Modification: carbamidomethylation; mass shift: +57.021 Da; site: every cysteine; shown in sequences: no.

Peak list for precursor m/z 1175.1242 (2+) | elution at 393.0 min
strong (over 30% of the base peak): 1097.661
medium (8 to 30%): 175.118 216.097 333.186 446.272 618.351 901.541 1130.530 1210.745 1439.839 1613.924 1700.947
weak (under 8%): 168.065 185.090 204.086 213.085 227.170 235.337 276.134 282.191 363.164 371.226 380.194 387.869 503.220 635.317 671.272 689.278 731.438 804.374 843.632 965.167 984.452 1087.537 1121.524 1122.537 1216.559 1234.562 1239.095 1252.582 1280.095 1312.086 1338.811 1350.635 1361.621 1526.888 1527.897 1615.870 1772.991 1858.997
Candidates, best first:
1. SQFQSASSSTQIPVGLITAIASR | 99%
Modified residues: none
Molecular formula: C101H169N29O35
Calculated monoisotopic mass: 2348.2336 Da
Error: +0.1 ppm
Bond coverage: 16 of 22
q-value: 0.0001
Protein match: Lysozyme g (TRIADDRAFT_63166, B3RIZ1)
Stretches of unproven order: S1-Q2, S5-A6, P13-V14, G15-L16, T18-A19, A21-S22
Ion assignments: y1 = 175.12 | b2 = 216.10 | QF internal = 276.13 | y3 = 333.19 | b3 = 363.16 | y4 = 446.27 | y6 = 618.35 | y7 = 731.44 | y9 = 901.54 | y11 = 1097.66 | y12 = 1210.75 | b12-H2O = 1234.56 | b12 = 1252.58 | y13 = 1338.81 | y14 = 1439.84 | y15 = 1526.89 | y15 isotope = 1527.90 | y16 = 1613.92 | y17 = 1700.95 | y19 = 1859.00

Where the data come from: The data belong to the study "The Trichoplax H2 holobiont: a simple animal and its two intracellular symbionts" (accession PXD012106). The sample comes from Trichoplax sp. H2. Conditions of this sample: material: whole animals. The protease here was trypsin. Instrument = Q Exactive; fragmentation = HCD.